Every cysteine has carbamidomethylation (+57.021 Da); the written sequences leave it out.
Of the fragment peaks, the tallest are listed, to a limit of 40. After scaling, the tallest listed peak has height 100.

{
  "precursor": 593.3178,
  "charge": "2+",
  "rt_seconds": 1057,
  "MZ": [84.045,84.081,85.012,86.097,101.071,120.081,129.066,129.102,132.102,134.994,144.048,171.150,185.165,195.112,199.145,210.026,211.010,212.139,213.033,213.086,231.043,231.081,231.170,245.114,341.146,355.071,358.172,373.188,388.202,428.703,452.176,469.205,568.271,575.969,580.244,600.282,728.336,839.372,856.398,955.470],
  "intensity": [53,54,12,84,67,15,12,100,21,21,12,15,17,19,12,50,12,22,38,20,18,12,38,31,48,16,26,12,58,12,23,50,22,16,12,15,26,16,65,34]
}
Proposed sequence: KMQPDQQVVI
Estimated probability: 99%
Theoretical neutral mass: 1184.6223 Da; Precursor mass error: -1.1 ppm; Cleavages seen: 6 of 9; Organism: Homo sapiens; Neutral mass: 1184.621 Da; Specificity: one end was not made by the enzyme; Order not fixed by the main ion series: K1-Q3, P4-D5
Annotation: immonium Q-NH3 = 84.045 | immonium K-NH3 = 84.081 | immonium L/I = 86.097 | immonium Q = 101.071 | y_1 = 132.102 | y_2 = 231.170 | QPD internal = 341.146 | b_3 = 388.202 | b_7^2 = 428.703 | QPDQ internal = 469.205 | PDQQV internal = 568.271 | b_5 = 600.282 | b_6 = 728.336 | b_7-NH3 = 839.372 | b_7 = 856.398 | b_8 = 955.470

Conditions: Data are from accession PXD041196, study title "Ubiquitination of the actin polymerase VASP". The sample originates from Homo sapiens. Myc-VASP immunoprecipitated from HEK293 cells, SDS-PAGE band excised, reduced, alkylated, in-gel digested with ArgC or trypsin, C18 desalted; Easy nLC 1200 with PepMap C18, 45 min gradient, Q Exactive HF DDA top15 HCD. Experimental condition: strain: HEK293; material: immunoprecipitated Myc-VASP gel band; genotype: overexpression of Myc-tagged human VASP; treatment: MG-132; dose: 10 µM; time: 1 h; extract: Myc immunoprecipitation. The proteins had been digested by trypsin. Peptides were fragmented with HCD and the spectra were recorded on Q Exactive HF.